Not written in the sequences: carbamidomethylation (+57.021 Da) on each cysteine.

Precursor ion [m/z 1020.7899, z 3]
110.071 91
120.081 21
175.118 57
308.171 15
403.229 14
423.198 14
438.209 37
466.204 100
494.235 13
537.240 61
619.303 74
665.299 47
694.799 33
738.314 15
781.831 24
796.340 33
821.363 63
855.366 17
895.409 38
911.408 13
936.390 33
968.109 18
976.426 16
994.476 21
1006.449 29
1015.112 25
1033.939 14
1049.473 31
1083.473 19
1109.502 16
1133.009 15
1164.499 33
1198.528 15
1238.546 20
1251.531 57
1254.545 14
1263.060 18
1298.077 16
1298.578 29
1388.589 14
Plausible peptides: {"[+43.0058]-DLGHAQMVVDELFSSHSDLDSDSELDR": "near certain, 99%"}
Modified residues: carbamylation on the N-terminus | Chemical formula: C126H194N36O51S | Calculated monoisotopic mass: 3059.3414 Da | Precursor error: +2.1 ppm | Intensity explained: 95% | Cleavages seen: 22 of 26 | From protein: Nuclear pore complex protein Nup133 (NUP133, Q8WUM0) | Position in protein: 533-559 | Protein's organism: Homo sapiens
Labelled peaks:
110.07 → immonium H
120.08 → immonium F
175.12 → y1
308.17 → internal LGH
403.23 → y3
438.21 → a4
466.20 → b4
537.24 → b5
619.30 → y5
665.30 → b6
694.80 → y12^2
738.31 → y13^2
781.83 → y14^2
796.34 → b7
821.36 → y7
855.37 → y15^2
895.41 → b8
911.41 → y24^3
936.39 → y8
968.11 → y26^3
976.43 → y17^2
994.48 → b9
1006.45 → b18^2
1015.11 → precursor-17^3
1033.94 → y18^2
1049.47 → y9
1083.47 → y19^2
1109.50 → b10
1133.01 → y20^2
1164.50 → y10
1198.53 → y21^2
1238.55 → b11
1251.53 → y11
1298.08 → y23^2
1298.58 → y23^2 13C
1388.59 → y12

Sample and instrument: The sample was prepared from Homo sapiens. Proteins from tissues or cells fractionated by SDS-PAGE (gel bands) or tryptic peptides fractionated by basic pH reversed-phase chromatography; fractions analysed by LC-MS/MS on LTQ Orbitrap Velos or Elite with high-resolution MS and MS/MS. Conditions of this sample: clinical group: histologically normal; time: adult; material: CD4+ T cells; extract: basic reversed-phase peptide fractionation; method: basic reversed-phase fractionation, LTQ Orbitrap Velos; fraction: 07. Digestion protease: trypsin. Ions fragmented via HCD.